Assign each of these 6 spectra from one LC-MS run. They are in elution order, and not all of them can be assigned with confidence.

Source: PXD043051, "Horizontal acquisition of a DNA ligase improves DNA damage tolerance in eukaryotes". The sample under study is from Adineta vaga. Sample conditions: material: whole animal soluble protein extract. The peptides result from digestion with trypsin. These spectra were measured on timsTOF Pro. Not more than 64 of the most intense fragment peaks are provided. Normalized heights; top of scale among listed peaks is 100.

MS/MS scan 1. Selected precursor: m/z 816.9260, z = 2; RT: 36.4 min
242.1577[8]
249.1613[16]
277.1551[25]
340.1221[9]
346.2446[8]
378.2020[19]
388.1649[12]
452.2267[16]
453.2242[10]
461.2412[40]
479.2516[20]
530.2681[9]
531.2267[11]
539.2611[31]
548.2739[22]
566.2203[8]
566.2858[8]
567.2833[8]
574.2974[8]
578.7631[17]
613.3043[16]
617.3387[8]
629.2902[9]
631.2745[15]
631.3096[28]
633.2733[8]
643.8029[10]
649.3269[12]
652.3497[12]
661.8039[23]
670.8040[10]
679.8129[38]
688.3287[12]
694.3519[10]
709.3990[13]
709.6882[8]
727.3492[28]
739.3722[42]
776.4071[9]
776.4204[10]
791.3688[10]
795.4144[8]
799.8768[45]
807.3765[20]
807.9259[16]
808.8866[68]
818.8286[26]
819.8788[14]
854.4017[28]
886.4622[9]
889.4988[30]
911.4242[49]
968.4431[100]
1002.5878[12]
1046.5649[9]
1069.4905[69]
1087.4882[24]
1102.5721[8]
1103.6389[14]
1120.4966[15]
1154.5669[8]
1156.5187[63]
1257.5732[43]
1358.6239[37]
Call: TDGQQTIISDIDAKK
Certainty: 0.65
Neutral mass: 1631.837 Da
Fragment matches: {"y3": 346.24, "y7": 776.42, "y8": 889.50, "y9": 1002.59, "y10": 1103.64, "b6": 631.27, "b13": 1358.62, "b11-18": 1154.57, "parent-18^2+": 807.93}

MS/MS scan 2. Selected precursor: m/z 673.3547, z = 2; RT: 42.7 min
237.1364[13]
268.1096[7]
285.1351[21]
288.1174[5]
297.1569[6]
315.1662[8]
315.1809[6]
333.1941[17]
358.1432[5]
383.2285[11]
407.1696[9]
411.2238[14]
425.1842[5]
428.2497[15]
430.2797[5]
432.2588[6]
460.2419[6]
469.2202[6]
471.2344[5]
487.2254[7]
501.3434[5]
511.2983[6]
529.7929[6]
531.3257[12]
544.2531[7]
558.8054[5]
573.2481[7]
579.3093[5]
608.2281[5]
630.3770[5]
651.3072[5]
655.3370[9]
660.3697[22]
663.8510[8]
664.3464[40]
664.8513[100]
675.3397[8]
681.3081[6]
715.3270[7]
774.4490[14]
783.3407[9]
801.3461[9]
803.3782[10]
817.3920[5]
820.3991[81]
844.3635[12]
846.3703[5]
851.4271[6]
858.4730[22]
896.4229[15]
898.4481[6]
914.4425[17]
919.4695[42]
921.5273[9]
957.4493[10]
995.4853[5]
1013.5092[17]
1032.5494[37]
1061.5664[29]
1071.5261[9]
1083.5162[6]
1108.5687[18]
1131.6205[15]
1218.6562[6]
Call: ETGHFTQLVWK
Certainty: 0.80
Neutral mass: 1344.695 Da
Fragment matches: {"y2": 333.19, "y3": 432.26, "y6": 774.45, "y7": 921.53, "y8^2+": 529.79, "b3": 288.12, "b4": 425.18, "b7": 801.35, "b8": 914.44, "b9": 1013.51, "y2-18": 315.18, "b4-18": 407.17, "b7-18": 783.34, "b8-18": 896.42, "b9-18": 995.49, "parent-18^2+": 664.35}

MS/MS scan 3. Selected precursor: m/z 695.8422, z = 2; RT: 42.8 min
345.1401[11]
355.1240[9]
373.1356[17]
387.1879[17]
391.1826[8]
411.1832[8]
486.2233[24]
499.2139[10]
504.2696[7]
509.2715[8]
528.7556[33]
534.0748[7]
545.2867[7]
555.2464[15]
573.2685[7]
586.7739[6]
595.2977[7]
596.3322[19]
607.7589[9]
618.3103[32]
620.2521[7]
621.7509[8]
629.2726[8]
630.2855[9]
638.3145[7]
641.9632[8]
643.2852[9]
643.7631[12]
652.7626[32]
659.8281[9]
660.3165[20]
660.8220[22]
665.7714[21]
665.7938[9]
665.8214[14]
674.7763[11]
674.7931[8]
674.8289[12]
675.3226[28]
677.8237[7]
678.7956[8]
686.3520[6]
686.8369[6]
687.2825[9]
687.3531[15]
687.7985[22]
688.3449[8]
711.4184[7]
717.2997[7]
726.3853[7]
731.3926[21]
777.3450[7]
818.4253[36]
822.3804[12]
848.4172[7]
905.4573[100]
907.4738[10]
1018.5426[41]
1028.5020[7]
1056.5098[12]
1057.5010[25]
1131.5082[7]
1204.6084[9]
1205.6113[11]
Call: GEGELSSINLDEK
Certainty: 0.99
Molecular formula: C57H95N15O25; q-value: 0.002; Neutral mass: 1389.670 Da
Fragment matches: {"y3": 391.18, "y4": 504.27, "y5": 618.31, "y6": 731.39, "y7": 818.43, "y8": 905.46, "y9": 1018.54, "y11": 1204.61, "b4": 373.14, "b5": 486.22, "b4-18": 355.12, "b6-18": 555.25, "a4": 345.14, "parent-18^2+": 686.84, "internal GELS": 387.19, "y11 M+1": 1205.61}

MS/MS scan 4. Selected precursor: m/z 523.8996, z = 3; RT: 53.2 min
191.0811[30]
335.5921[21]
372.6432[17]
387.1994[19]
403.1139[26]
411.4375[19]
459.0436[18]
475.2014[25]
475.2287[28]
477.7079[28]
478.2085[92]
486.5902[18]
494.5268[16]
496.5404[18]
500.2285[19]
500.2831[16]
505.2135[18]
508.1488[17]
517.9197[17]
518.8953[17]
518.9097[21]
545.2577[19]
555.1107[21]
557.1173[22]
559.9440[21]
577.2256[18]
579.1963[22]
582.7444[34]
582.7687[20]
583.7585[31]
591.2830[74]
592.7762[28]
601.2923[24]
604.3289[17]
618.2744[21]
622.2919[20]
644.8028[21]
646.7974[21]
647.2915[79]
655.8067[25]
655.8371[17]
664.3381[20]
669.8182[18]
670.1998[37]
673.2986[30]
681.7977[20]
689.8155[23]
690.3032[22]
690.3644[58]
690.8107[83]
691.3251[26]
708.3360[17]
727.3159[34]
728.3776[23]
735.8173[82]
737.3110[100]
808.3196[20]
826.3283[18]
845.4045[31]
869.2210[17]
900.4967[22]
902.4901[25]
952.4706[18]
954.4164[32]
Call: unknown
Neutral mass: 1568.677 Da

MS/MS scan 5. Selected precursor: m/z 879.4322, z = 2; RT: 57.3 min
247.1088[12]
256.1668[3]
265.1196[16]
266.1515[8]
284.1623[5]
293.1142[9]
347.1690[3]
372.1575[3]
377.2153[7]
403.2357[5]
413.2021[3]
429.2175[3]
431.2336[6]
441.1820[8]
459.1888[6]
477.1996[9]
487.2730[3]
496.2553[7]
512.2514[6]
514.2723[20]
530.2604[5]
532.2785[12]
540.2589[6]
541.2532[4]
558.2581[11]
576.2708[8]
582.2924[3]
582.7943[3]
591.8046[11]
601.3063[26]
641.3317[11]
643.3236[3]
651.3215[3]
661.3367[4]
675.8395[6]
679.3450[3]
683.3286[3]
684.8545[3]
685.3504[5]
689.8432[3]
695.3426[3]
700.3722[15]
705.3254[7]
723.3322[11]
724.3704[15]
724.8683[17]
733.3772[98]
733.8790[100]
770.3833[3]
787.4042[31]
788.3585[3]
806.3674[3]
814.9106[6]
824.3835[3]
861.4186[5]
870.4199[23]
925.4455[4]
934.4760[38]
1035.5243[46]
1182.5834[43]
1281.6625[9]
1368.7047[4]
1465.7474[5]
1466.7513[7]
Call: unknown
Neutral mass: 1756.850 Da

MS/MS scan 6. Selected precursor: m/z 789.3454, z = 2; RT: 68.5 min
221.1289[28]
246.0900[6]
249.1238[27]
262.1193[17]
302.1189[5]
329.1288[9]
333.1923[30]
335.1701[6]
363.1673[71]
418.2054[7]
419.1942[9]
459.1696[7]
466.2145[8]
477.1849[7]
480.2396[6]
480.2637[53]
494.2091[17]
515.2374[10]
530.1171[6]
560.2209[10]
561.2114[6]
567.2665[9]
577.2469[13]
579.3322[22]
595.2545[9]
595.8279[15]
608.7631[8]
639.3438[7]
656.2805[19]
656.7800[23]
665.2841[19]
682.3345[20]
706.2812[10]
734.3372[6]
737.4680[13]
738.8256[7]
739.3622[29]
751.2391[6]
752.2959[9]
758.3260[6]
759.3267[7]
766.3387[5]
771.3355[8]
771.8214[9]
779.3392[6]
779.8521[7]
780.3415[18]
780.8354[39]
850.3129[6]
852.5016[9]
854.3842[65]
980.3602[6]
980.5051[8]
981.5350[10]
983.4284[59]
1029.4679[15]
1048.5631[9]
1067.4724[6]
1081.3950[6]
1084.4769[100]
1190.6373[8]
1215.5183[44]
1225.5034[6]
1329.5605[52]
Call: TFNM(+15.99)AEDC(+57.02)IFWK
Certainty: 0.35
Neutral mass: 1576.676 Da
Fragment matches: {"y2": 333.19, "y3": 480.26, "y9": 1215.52, "y10": 1329.56, "y10^2+": 665.28, "y11^2+": 738.83, "b2": 249.12, "b3": 363.17, "y10-18^2+": 656.28, "b9-17": 1081.40, "a2": 221.13, "a3": 335.17, "parent-18^2+": 780.34, "parent-17^2+": 780.84, "internal FN": 262.12, "y10-18^2+ M+1": 656.78}